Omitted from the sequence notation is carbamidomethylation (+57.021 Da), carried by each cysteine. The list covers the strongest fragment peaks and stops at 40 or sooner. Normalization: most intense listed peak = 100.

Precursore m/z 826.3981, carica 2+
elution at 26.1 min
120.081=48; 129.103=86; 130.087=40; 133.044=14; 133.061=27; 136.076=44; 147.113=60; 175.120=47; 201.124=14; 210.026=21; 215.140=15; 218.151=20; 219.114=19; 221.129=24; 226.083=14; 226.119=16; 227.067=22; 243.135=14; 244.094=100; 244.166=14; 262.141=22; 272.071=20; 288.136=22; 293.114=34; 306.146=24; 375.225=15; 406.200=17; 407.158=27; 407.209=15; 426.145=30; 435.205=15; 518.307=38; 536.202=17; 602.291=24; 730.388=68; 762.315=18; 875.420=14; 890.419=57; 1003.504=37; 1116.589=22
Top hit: DQYELLCPDNTRK [secure, 99%]
Elemental formula: C69H110N20O25S
Monoisotopic mass: 1650.7672 Da
Share of listed intensity explained: 61%
Backbone bonds with an ion: 8 of 12
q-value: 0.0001
Species: Cavia porcellus
Order taken from the database: D1-Q2, P8-D9, N10-R12
Peak labels: 244.094 b2, 129.103 y1-H2O, 730.388 y6, 147.113 y1, 890.419 y7, 136.076 Imm-Y, 130.087 y1-NH3, 518.307 y4, 1003.504 y8, 293.114 internal YE, 407.158 b3, 1116.589 y9, 227.067 b2-NH3, 406.200 internal YEL, 536.202 b4, 215.140 internal EL-CO, 133.044 Imm-C(cam), 243.135 internal EL, 226.083 b2-H2O

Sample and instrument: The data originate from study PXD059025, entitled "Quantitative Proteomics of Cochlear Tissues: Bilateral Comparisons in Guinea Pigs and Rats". Organisms in this study: Rattus norvegicus and Cavia porcellus. The sample: run type: fraction series; material: cochlea (whole tissue); health: healthy; extract: SDS-PAGE in-gel trypsin digest; fraction: gel slice 4. Proteins were proteolysed with trypsin. Instrument: Q Exactive, HCD.